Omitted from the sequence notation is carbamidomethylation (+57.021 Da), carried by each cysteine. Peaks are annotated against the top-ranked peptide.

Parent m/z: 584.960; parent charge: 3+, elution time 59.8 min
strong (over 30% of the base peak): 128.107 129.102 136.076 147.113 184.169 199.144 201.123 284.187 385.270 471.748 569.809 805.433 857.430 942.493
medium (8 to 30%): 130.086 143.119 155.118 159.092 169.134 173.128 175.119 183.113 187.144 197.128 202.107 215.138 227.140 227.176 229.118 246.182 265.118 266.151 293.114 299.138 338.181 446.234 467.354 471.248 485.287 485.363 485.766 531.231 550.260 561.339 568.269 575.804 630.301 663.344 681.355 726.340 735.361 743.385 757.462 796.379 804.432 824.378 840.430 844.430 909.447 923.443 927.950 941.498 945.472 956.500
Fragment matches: y1 = 147.113, y4 = 531.231, y5 = 630.301, y6 = 743.385, y7 = 857.430, y8 = 956.500, y13++ = 735.361, b6 = 726.340, y1-H2O = 129.102, y1-NH3 = 130.086, b2-H2O = 266.151, a1 = 128.107
Call: [+42.0106]-LQAQQDAVNIVCHSK
Match confidence: highly likely, 90%
Molecular formula: C73H121N23O25S; Share of listed intensity explained: 20%; Backbone bonds with an ion: 8 of 14; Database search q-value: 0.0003; Protein: 26S proteasome non-ATPase regulatory subunit 4 (Psmd4, O35226); Residues: 26-40

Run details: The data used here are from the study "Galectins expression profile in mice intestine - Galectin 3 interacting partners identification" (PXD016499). The sample is from Mus musculus. Conditions of this sample: strain: C57BL/6; material: jejunum enterocytes. Peptides were produced with trypsin as the protease. Peptide fragmentation: HCD.